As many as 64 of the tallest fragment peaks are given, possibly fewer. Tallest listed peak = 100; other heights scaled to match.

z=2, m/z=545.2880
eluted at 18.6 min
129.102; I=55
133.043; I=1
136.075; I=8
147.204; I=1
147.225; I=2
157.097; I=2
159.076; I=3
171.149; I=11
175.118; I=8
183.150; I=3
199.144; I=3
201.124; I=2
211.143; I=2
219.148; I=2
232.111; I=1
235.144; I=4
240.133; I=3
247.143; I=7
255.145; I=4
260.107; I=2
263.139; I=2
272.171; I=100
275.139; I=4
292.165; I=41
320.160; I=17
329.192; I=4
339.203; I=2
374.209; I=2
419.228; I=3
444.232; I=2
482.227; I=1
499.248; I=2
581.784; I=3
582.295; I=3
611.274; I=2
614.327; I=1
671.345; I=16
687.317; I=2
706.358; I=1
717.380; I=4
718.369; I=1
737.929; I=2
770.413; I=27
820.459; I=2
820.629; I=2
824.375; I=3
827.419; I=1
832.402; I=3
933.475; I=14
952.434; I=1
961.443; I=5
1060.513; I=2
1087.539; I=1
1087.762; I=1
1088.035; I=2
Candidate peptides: {"(cam)-VYVGNLDPR": "90%"}
Precursor error: -0.0 ppm; Precursor neutral mass: 1088.561 Da
Fragment matches:
* 129.10 = a1+
* 136.08 = imm. Y
* 157.10 = b1+
* 175.12 = y1+
* 235.14 = internal YV-CO
* 255.15 = y2-NH3+
* 263.14 = internal YV
* 272.17 = y2+
* 292.17 = a2+
* 320.16 = b2+
* 419.23 = b3+
* 614.33 = y5+
* 671.35 = y6+
* 770.41 = y7+
* 933.48 = y8+

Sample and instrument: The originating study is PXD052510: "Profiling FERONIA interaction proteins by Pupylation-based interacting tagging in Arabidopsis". The sample comes from Arabidopsis thaliana. The study profiles proteins interacting with the receptor kinase FERONIA in Arabidopsis using pupylation-based proximity tagging (PUP-IT) with FLAG-PupE enrichment. Protoplasts transiently expressing FER-PafA (or PafA alone) and seedlings or flowers of an estradiol-inducible PUP-IT FER transgenic line (estradiol versus DMSO) were analysed in triplicate. Recorded for this sample: strain: Col-0; extract: anti-FLAG immunoprecipitation of pupylated proteins. The enzyme used for digestion was trypsin. Which instrument and fragmentation? Orbitrap Fusion Lumos and HCD.